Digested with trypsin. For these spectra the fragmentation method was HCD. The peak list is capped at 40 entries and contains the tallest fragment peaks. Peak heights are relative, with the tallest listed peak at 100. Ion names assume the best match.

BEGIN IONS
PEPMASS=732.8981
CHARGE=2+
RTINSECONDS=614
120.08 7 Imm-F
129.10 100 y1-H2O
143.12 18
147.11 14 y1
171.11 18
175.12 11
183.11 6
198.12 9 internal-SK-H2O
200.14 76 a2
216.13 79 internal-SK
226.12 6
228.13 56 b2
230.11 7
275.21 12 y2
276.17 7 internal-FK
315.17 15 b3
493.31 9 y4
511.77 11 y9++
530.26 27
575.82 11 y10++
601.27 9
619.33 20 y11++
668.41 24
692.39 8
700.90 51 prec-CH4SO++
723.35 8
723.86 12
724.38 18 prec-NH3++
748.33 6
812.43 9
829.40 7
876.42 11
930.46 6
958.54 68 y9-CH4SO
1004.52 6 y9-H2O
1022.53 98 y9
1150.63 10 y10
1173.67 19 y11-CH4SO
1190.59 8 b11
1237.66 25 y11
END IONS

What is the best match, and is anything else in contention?
NISKPGM(+15.99)VEAFKK
Conf.: 99%